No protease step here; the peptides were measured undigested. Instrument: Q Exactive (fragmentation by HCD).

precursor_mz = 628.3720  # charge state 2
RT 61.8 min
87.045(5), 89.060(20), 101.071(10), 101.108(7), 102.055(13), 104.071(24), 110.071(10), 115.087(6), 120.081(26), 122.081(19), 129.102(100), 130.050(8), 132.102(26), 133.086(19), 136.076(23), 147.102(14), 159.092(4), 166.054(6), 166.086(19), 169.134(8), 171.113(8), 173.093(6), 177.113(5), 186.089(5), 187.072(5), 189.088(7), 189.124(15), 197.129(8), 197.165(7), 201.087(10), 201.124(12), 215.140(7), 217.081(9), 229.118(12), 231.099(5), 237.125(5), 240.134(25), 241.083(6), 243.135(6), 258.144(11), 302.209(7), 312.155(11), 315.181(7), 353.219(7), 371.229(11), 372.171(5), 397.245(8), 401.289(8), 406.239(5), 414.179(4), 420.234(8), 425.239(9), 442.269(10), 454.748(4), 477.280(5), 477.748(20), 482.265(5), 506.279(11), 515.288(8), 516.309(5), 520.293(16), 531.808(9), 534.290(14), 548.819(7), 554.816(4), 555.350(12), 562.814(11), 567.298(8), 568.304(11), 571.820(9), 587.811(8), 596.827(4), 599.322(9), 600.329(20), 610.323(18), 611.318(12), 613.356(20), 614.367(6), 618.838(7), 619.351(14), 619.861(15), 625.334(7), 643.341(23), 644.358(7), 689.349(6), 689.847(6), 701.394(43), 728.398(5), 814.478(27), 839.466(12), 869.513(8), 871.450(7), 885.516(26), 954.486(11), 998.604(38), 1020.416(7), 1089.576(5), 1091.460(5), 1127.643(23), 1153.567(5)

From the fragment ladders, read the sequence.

Since the precursor at m/z 628.3720 has charge 2+, its neutral mass is 1254.729 Da.

y ladder, starting at 19.018 for water plus a proton, read from the C-terminus:
y1 132.102: +113.084 = L/I
y3 401.289: +269.187 = a gap consistent with L/I + R
y4 516.309: +115.020 = D
y6 701.394: +185.085 = a gap consistent with A + N, or G + Q
y7 814.478: +113.084 = L/I
y8 885.516: +71.038 = A
y9 998.604: +113.088 = L/I
y10 1127.643: +129.039 = E
Subtract the last y ion from the whole peptide (MH+): 128.09 = K

b ions: N-terminus first, starting mass one proton (1.007):
b2 258.144: +257.137 = a gap consistent with E + K, or R + T
b3 371.229: +113.085 = L/I
b4 442.269: +71.040 = A
b5 555.350: +113.081 = L/I

That gives KELAL<185.085>D<269.187>L; these steps do not settle the rest. Mass does not tell L from I, so L stands for either.

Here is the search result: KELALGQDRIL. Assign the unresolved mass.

Gap 185.085 -> GQ (185.080)
Gap 269.187 -> RI (269.185)
Peptide mass: 1254.730 Da (calculated).

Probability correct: 0.99
Peak annotations: 132.102 [y1]; 401.289 [y3]; 516.309 [y4]; 701.394 [y6]; 814.478 [y7]; 885.516 [y8]; 998.604 [y9]; 1127.643 [y10]; 258.144 [b2]; 371.229 [b3]; 442.269 [b4]; 555.350 [b5]; 506.279 [b9++]; 240.134 [b2-H2O]; 353.219 [b3-H2O]; 425.239 [b4-NH3]; 101.108 [a1]; 619.861 [precursor-NH3++]; 101.071 [immonium Q]; 102.055 [immonium E]